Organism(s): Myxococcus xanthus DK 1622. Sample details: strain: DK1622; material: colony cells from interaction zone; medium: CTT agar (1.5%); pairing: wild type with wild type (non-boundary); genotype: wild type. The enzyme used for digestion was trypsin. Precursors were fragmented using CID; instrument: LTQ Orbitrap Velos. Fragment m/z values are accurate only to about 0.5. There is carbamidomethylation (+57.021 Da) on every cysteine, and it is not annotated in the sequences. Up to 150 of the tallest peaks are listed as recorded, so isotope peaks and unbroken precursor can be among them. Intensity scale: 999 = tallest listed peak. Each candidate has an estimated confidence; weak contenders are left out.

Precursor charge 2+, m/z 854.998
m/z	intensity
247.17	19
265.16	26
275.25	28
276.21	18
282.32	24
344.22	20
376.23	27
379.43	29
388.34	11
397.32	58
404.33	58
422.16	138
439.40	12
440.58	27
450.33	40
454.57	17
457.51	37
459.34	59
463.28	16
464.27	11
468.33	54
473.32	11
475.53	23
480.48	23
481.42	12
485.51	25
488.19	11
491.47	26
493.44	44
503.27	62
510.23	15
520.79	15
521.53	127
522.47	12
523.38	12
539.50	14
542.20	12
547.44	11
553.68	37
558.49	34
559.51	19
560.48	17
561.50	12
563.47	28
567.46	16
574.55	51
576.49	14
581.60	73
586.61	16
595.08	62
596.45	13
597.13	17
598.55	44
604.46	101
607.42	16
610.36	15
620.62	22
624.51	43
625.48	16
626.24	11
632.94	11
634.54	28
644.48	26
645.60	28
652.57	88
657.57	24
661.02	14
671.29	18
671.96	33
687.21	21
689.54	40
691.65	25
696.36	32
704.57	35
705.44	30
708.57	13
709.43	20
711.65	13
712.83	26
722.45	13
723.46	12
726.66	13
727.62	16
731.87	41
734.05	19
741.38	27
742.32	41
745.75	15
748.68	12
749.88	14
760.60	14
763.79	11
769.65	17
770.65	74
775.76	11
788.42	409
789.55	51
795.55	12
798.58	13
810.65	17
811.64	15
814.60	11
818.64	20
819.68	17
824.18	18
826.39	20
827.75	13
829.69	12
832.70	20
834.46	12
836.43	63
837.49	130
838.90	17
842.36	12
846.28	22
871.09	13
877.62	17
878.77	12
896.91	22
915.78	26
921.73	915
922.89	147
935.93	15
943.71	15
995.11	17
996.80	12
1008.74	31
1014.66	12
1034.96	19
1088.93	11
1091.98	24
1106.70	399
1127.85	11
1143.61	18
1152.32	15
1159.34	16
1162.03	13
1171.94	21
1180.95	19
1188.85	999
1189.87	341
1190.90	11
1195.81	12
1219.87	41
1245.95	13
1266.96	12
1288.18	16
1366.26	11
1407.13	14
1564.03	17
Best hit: EYEVPGIPILPVVGVK, almost certain
PTMs: none
Calculated monoisotopic mass: 1707.9811 Da
Bonds covered: 5 of 15
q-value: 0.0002
Source protein: TonB family protein (MXAN_0821, Q1DE39)
Taxon: Myxococcus xanthus
Residues whose order the peaks leave open: E1-E3, G6-I7, P8-L10, P11-K16
Annotation:
y12: 1188.85
y9: 921.73
b7: 788.42
y12 iso1: 1189.87
y9 iso1: 922.89
b3: 422.16
b4: 521.53
b7-H2O: 770.65
y12²⁺: 595.08
b4-H2O: 503.27
b3-H2O: 404.33
b7 iso1: 789.55
y6: 598.55
a4: 493.44
b2-H2O: 275.25
a2: 265.16
y13²⁺: 644.48
y11: 1091.98
b6-H2O: 657.57
y12-NH3: 1171.94
b4 iso1: 522.47